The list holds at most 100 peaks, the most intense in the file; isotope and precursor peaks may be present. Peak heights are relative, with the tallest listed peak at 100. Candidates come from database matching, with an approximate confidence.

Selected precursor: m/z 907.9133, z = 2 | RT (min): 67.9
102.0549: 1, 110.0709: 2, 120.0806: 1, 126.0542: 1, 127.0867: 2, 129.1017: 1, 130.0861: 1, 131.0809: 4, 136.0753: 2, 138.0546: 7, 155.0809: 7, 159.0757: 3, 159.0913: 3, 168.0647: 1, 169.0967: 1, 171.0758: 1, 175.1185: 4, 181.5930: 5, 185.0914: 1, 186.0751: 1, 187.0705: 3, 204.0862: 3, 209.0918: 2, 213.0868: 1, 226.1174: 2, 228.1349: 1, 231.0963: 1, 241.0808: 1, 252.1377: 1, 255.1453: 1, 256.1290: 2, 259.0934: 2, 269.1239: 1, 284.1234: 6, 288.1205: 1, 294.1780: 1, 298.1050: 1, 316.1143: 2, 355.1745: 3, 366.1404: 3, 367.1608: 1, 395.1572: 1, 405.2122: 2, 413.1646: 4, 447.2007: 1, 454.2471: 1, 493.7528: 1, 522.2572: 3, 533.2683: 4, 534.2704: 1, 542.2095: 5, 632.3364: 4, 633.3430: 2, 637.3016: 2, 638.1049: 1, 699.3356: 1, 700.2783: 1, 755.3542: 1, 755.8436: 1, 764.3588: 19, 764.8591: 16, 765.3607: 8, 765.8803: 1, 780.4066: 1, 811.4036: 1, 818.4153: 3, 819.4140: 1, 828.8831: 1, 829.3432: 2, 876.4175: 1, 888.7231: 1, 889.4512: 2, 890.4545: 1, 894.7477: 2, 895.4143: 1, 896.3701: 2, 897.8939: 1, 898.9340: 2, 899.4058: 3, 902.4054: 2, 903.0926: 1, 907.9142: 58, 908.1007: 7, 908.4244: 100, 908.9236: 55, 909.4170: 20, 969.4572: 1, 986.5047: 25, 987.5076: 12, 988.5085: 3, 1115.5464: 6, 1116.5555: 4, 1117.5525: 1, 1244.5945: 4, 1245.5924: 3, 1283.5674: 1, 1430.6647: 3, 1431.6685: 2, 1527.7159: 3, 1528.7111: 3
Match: SAEPGEEEPAWVQTER
Match confidence: 0.99
Formula: C77H115N21O30; Calculated mass: 1813.8119 Da; Share of listed intensity explained: 51%; Backbone bonds with an ion: 12 of 15; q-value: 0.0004; Protein: Reticulocalbin-3 (RCN3, Q96D15); Taxon: Homo sapiens; Termini: one end was not made by the enzyme
What each peak is: 175.1185 y1 | 405.2122 y3 | 533.2683 y4 | 632.3364 y5 | 818.4153 y6 | 889.4512 y7 | 986.5047 y8 | 493.7528 y8^2 | 1115.5464 y9 | 1244.5945 y10 | 1430.6647 y12 | 1527.7159 y13 | 764.3588 y13^2 | 828.8831 y14^2 | 159.0757 b2 | 288.1205 b3 | 700.2783 b7 | 755.3542 y13-H2O^2 | 755.8436 y13-NH3^2 | 367.1608 b4-H2O | 131.0809 a2 | 899.4058 precursor-NH3^2 | 907.9142 precursor^2 | 127.0867 internal PG-CO | 155.0809 internal PG | 169.0967 internal PA | 187.0705 internal GE | 213.0868 internal TE-H2O | 228.1349 internal VQ | 231.0963 internal TE | 241.0808 internal EE-H2O | 259.0934 internal EE | 284.1234 internal EPG | 298.1050 internal GEE-H2O | 316.1143 internal GEE | 355.1745 internal PAW | 413.1646 internal EPGE | 454.2471 internal PAWV | 542.2095 internal PGEEE | 102.0549 imm E | 159.0913 imm W | 534.2704 y4 isotope | 633.3430 y5 isotope | 764.8591 y13^2 isotope | 765.3607 y13^2 2nd isotope | 819.4140 y6 isotope | 890.4545 y7 isotope | 987.5076 y8 isotope | 988.5085 y8 2nd isotope | 1116.5555 y9 isotope | 1117.5525 y9 2nd isotope | 1245.5924 y10 isotope | 1431.6685 y12 isotope | 1528.7111 y13 isotope

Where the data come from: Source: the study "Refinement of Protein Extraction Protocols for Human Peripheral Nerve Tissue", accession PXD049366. The sample was sourced from Homo sapiens. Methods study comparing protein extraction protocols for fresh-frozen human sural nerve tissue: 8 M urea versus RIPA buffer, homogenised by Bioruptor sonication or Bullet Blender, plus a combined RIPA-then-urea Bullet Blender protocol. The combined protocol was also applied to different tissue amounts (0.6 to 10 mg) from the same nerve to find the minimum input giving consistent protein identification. The sample: material: sural nerve tissue, fresh frozen; extract: RIPA buffer then 8 M urea, Bullet Blender; dose: 10000 µg tissue. Protease for the digest: trypsin. The peptide ions were fragmented by HCD; the mass spectrometer was Orbitrap Eclipse.